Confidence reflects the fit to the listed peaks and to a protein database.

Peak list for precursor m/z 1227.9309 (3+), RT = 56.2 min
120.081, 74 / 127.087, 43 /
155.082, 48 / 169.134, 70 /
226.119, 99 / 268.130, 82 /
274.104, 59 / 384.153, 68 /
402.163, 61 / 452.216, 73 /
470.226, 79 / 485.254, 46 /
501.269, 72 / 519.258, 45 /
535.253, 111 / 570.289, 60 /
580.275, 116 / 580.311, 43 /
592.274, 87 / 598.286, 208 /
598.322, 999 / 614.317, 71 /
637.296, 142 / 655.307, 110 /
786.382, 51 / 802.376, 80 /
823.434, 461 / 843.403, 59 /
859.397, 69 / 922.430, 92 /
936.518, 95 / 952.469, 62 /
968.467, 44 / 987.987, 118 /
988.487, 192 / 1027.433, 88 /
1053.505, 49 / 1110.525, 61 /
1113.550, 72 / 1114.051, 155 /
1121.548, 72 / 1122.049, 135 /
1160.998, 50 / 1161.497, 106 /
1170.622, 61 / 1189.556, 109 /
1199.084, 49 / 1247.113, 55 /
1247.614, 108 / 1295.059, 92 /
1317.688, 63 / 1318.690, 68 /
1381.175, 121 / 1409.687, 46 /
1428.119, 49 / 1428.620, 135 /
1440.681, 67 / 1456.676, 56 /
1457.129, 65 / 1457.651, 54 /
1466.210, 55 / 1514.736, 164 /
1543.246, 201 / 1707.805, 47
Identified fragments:
* 501.27 = y_4
* 598.32 = y_5 +P
* 823.43 = y_7 +PQ
* 936.52 = y_8 +L
* 1170.62 = y_10 +SF
* 1317.69 = y_11 +F
* 987.99 = y_18²⁺
* 1121.55 = y_21²⁺ +PP[Oxidation]G
* 1247.11 = y_24²⁺ +PPG
* 274.10 = b_3 +TGD
* 402.16 = b_5 +AG
* 598.29 = b_7 +PV
* 655.31 = b_8 +G
* 922.43 = b_11 +PP[Oxidation]G
* 1189.56 = b_14 +PP[Oxidation]G
* 1440.68 = b_17 +PPG
* 1707.81 = b_20 +PP[Oxidation]G
* 580.31 = y_5-H2O
* 384.15 = b_5-H2O
* 580.28 = b_7-H2O
* 637.30 = b_8-H2O
* 570.29 = a_7
* 127.09 = int. GP-CO
* 155.08 = int. GP
* 226.12 = int. PQ
* 268.13 = int. GPP[Oxidation]
* 452.22 = int. PPQE
* 519.26 = int. PP[Oxidation]GPPG
* 535.25 = int. PP[Oxidation]GPP[Oxidation]G
* 120.08 = immonium F
* 988.49 = y_18²⁺ 13C
* 1122.05 = y_21²⁺ 13C
* 1247.61 = y_24²⁺ 13C
* 1318.69 = y_11 13C
Shortlist:
#1 TGDAGPVGPP[Oxidation]GPP[Oxidation]GPPGPP[Oxidation]GPPSGGFDFSFLPQPPQEK (doubtful)
#2 TGDAGPVGPP[Oxidation]GPP[Oxidation]GPP[Oxidation]GPPGPPSGGFDFSFLPQPPQEK (doubtful)
Observed mass: 3680.771 Da

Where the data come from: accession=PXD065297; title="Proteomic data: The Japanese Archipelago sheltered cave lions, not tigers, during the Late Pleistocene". Recorded for this sample: organism: Panthera tigris; material: bone; setting: modern museum specimen; extract: ammonium bicarbonate extraction, trypsin digestion. Protease used: trypsin. Which instrument and fragmentation? Orbitrap Exploris 480 and HCD.